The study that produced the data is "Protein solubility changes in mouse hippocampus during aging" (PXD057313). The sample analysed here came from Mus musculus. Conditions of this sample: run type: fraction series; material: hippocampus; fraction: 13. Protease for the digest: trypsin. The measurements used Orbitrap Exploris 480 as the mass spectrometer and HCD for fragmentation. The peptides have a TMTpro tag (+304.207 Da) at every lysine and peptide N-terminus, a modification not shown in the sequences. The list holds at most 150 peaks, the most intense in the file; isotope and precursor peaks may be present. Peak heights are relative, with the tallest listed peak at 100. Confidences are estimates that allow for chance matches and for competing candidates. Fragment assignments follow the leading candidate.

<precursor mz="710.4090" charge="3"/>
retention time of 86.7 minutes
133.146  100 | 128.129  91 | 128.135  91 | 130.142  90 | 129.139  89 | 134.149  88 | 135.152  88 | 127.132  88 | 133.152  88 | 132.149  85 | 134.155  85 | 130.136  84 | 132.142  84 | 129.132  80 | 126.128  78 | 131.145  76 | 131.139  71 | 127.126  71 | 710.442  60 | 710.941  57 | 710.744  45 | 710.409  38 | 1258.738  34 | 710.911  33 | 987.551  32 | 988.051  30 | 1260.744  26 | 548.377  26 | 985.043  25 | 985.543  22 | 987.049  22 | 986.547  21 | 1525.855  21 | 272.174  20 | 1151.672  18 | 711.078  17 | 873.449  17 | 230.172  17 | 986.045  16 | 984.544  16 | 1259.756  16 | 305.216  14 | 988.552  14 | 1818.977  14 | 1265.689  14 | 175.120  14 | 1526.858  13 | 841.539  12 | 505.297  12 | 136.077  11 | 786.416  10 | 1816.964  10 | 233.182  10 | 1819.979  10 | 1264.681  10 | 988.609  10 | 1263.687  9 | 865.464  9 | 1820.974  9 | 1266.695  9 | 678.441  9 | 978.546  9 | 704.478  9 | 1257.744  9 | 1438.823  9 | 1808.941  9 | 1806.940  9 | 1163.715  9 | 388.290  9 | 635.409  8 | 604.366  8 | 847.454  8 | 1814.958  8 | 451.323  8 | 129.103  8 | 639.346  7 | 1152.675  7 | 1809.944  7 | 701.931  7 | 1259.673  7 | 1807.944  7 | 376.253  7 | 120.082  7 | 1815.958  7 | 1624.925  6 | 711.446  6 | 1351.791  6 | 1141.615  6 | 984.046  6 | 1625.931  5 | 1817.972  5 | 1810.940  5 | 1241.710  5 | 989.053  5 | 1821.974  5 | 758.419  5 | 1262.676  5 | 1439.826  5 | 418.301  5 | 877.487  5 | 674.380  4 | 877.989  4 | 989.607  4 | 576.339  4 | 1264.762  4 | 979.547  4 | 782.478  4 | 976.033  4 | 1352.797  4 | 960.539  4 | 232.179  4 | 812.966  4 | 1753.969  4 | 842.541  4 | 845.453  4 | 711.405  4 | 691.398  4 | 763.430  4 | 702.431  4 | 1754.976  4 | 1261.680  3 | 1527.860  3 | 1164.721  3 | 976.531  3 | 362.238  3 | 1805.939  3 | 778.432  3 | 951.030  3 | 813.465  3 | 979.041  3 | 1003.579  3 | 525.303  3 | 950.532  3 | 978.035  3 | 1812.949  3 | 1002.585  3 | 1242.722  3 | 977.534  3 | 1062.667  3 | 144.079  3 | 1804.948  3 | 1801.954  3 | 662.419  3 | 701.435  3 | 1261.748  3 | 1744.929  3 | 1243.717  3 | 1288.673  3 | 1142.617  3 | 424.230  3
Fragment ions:
  175.120 y1+ +R
  272.174 y2+ +P
  704.478 y3+ +K
  841.539 y4+ +H
  988.609 y5+ +F
  1151.672 y6+ +Y
  576.339 y6++
  1264.762 y7+ +I
  1351.791 y8+ +S
  1438.823 y9+ +S
  1525.855 y10+ +S
  763.430 y10++
  1624.925 y11+ +V
  812.966 y11++
  1753.969 y12+ +E
  877.487 y12++
  376.253 b1+ +A
  505.297 b2+ +E
  604.366 b3+ +V
  691.398 b4+ +S
  778.432 b5+ +S
  865.464 b6+ +S
  978.546 b7+ +I
  1141.615 b8+ +Y
  1288.673 b9+ +F
  847.454 b6-H2O+
  960.539 b7-H2O+
  710.409 p+++
  120.082 imm(F)
  136.077 imm(Y)
  305.216 whole tag
  126.128 reporter ion
  127.126 reporter ion
  127.132 reporter ion
  128.129 reporter ion
  128.135 reporter ion
  129.132 reporter ion
  129.139 reporter ion
  130.136 reporter ion
  130.142 reporter ion
  131.139 reporter ion
  131.145 reporter ion
  132.142 reporter ion
  132.149 reporter ion
  133.146 reporter ion
  133.152 reporter ion
  134.149 reporter ion
  134.155 reporter ion
  135.152 reporter ion
  710.744 p+++ isotope
  711.078 p+++ 2nd isotope
  813.465 y11++ isotope
  842.541 y4+ isotope
  877.989 y12++ isotope
  979.547 b7+ isotope
  989.607 y5+ isotope
  1142.617 b8+ isotope
  1152.675 y6+ isotope
  1352.797 y8+ isotope
  1439.826 y9+ isotope
  1526.858 y10+ isotope
  1527.860 y10+ 2nd isotope
  1625.931 y11+ isotope
  1754.976 y12+ isotope
Proposed peptide: AEVSSSIYFHKPR
Probability correct: 99%
Competing matches: none
Modified residues: only the fixed ones
Monoisotopic mass: 2128.1926 Da
Share of listed intensity explained: 69%
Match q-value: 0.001
Species: Mus musculus
Observed mass: 2128.205 Da
Residues the ladder does not order: none